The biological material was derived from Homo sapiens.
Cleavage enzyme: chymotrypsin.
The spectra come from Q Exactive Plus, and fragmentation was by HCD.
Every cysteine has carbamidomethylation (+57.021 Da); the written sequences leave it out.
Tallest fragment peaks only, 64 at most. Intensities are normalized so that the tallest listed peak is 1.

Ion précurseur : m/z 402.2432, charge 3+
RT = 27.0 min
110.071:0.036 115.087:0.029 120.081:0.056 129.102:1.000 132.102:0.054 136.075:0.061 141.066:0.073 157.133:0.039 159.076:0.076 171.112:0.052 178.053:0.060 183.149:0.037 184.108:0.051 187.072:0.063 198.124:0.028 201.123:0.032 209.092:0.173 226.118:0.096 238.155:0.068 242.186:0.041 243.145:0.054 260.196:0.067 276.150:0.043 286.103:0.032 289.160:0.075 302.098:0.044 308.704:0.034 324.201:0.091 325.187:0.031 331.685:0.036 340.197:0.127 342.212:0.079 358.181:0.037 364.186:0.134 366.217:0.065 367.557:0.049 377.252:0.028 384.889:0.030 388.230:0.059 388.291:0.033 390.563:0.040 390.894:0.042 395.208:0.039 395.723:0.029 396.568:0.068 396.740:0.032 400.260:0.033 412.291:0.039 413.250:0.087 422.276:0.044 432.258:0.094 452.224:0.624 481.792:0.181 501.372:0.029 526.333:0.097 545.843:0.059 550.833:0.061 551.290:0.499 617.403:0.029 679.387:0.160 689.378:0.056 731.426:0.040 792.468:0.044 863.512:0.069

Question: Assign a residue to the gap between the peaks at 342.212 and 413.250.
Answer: The spacing comes out at 71.038. That corresponds to alanine (A), residue mass 71.037.

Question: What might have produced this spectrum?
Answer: NKVAIKVGGRY
ID confidence: 99%

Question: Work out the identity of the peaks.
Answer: 136.075 (imm(Y)); 171.112 (internal-VA); 198.124 (b4-H2O²⁺); 226.118 (b2-NH3); 242.186 (internal-IK); 243.145 (b2); 276.150 (y5²⁺); 324.201 (b3-H2O); 325.187 (b3-NH3); 331.685 (y6-NH3²⁺); 340.197 (y6²⁺); 342.212 (b3); 377.252 (b7²⁺); 388.230 (y7-NH3²⁺); 396.568 (precursor-NH3³⁺); 396.740 (y7²⁺); 412.291 (internal-KVAI); 413.250 (b4); 432.258 (y8²⁺); 452.224 (y4); 481.792 (y9²⁺); 526.333 (b5); 545.843 (y10²⁺); 551.290 (y5); 679.387 (y6); 792.468 (y7); 863.512 (y8)

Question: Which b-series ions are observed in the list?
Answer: b2, b3, b4, b5 and b7.

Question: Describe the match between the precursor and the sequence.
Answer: The calculated m/z comes out at 402.2435, for an error of -0.8 ppm.